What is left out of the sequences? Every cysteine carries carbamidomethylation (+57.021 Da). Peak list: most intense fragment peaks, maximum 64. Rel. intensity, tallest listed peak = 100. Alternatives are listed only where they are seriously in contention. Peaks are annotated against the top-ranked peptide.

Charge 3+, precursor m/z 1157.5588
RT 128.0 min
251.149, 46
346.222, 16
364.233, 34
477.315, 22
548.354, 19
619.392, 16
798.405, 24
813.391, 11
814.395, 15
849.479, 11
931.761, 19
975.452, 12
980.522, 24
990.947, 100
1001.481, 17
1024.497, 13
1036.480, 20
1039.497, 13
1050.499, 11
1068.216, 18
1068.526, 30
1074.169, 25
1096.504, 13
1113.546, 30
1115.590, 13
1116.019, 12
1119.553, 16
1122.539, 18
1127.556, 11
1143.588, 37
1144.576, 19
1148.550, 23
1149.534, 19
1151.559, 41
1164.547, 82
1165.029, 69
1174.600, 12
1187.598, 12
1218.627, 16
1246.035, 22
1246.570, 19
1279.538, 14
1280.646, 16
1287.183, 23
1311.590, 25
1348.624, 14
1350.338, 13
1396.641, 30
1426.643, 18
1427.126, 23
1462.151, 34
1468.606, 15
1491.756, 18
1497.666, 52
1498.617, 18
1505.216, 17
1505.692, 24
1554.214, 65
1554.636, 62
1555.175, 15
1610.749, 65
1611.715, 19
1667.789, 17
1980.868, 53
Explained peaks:
y10	1113.546
y17	1980.868
y17^2	990.947
y19^2 +HI	1116.019
y20^2 +P	1164.547
y22^2 +MY	1311.590
y24^2 +TE	1426.643
y25^2 +A	1462.151
y26^2 +A	1497.666
y27^2 +I	1554.214
y27^3	1036.480
y28^2 +I	1610.749
y28^3	1074.169
b2 +HL	251.149
b3 +I	364.233
b4 +I	477.315
b5 +A	548.354
b6 +A	619.392
b8 +TE	849.479
b9 +M	980.522
b10 +Y	1143.588
y10-NH3	1096.504
b3-H2O	346.222
a10	1115.590
p-H2O^3	1151.559
What it could be:
1) HLIIAATEMYPHIPVCMHQDHGTSPSVCLR - probable
Modifications: only the fixed ones
Intensity explained: 53%
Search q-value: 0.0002
Protein match: Fructose-1,6-bisphosphate aldolase (fba, A0A9E4TUJ5)
Precursor neutral mass: 3469.655 Da

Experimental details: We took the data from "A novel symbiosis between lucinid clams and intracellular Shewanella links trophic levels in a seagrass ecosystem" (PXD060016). Digestion was done with trypsin. Measured on Q Exactive HF (HCD).